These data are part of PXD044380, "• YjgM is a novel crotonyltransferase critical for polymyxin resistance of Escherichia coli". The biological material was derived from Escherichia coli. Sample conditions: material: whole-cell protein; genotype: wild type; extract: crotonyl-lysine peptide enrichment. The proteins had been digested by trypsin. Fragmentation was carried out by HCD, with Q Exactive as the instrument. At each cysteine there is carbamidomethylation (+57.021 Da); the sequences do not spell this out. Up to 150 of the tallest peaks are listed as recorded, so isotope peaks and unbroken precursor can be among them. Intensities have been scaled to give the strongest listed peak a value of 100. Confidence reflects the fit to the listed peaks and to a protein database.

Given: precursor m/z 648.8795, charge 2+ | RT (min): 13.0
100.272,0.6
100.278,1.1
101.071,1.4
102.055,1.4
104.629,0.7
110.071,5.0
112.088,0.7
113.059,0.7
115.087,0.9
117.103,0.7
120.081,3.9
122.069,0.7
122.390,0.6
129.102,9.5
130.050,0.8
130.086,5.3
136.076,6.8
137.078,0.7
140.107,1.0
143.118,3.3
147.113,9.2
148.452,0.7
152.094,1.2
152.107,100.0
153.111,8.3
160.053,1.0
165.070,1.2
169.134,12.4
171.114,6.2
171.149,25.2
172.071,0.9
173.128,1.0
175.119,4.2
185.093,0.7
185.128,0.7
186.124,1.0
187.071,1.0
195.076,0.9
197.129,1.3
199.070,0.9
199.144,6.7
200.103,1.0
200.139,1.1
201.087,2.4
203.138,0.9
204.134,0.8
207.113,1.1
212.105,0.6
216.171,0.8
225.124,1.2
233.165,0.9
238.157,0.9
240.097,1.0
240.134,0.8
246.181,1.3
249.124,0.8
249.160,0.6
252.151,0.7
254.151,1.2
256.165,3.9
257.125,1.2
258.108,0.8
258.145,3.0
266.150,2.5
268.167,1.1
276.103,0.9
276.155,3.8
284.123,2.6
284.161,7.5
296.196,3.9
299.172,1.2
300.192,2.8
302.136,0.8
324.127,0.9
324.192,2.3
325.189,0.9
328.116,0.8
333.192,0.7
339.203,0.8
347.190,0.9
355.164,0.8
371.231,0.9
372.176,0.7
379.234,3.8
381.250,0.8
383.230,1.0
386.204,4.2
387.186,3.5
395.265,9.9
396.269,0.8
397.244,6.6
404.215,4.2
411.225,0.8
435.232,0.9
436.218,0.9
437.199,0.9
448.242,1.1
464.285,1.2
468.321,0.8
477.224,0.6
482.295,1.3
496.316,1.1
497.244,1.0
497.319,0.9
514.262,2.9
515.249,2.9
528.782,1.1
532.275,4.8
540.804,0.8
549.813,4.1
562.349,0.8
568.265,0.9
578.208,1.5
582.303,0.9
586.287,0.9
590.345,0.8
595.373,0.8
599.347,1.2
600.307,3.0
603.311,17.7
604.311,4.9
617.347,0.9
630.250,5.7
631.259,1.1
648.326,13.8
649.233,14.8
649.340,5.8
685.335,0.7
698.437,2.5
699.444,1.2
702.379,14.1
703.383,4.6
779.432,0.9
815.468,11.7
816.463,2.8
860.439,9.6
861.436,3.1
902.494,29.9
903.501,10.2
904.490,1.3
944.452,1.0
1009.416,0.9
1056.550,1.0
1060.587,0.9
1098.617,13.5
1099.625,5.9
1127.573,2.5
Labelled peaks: 147.113 -> y1+; 276.155 -> y2+; 404.215 -> y3+; 532.275 -> y4+; 603.311 -> y5+; 702.379 -> y6+; 815.468 -> y7+; 902.494 -> y8+; 1098.617 -> y9+; 549.813 -> y9++; 599.347 -> y10++; 199.144 -> b2+; 395.265 -> b3+; 482.295 -> b4+; 129.102 -> y1-H2O+; 130.086 -> y1-NH3+; 258.145 -> y2-H2O+; 386.204 -> y3-H2O+; 387.186 -> y3-NH3+; 514.262 -> y4-H2O+; 515.249 -> y4-NH3+; 586.287 -> y5-NH3+; 540.804 -> y9-H2O++; 590.345 -> y10-H2O++; 464.285 -> b4-H2O+; 171.149 -> a2+; 143.118 -> internal VA-CO; 171.114 -> internal VA; 200.103 -> internal AQ; 240.097 -> internal QE-H2O; 256.165 -> internal K[Crotonyl]S-CO; 257.125 -> internal QQ; 258.108 -> internal QE; 266.150 -> internal K[Crotonyl]S-H2O; 284.161 -> internal K[Crotonyl]S; 296.196 -> internal VK[Crotonyl]; 299.172 -> internal VAQ; 300.192 -> internal SLV; 371.231 -> internal SLVA; 379.234 -> internal K[Crotonyl]SL-H2O; 383.230 -> internal VK[Crotonyl]S; 397.244 -> internal K[Crotonyl]SL; 496.316 -> internal VK[Crotonyl]SL; 101.071 -> immonium Q; 102.055 -> immonium E; 396.269 -> b3+ isotope; 604.311 -> y5+ isotope; 703.383 -> y6+ isotope; 903.501 -> y8+ isotope; 1099.625 -> y9+ isotope
Peptide: VVK[Crotonyl]SLVAQQEK [90%]
Modified residues: crotonylation on K3
Molecular formula: C58H101N15O18
Precursor error: -0.4 ppm
Backbone bonds with an ion: 10 of 10
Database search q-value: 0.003
Protein match: Thiol:disulfide interchange protein DsbA (dsbA, P0AEG5)
Species: Escherichia coli
Precursor neutral mass: 1295.744 Da
Specificity: one end was not made by the enzyme
Order not fixed by the main ion series: none